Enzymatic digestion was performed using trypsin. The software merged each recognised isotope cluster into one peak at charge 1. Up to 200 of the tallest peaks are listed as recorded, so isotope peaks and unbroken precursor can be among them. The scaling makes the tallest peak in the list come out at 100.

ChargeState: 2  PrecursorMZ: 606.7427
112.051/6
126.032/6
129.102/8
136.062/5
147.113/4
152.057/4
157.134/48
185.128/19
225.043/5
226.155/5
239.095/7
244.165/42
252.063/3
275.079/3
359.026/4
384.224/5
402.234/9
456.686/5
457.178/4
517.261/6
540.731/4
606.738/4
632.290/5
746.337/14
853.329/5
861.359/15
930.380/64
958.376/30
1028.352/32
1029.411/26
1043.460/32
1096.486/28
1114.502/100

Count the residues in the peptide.
Its length is 11 residues.

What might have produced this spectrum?
ALS(+79.97)DNDDGTPK
Est. probability: 99%
Not ruled out: none

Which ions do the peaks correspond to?
y1-H2O+ (129.102), y1+ (147.113), a2+ (157.134), b2+ (185.128), y2-H2O+ (226.155), y2+ (244.165), y4-H2O+ (384.224), y4+ (402.234), y5+ (517.261), precursor++ (606.738), y6+ (632.290), y7+ (746.337), y8+ (861.359), y9-H3PO4+ (930.380), y9+ (1028.352), y10-H3PO4+ (1043.460)

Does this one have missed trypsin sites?
There are none.

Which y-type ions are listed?
y1, y2, y4, y5, y6, y7, y8 and y9.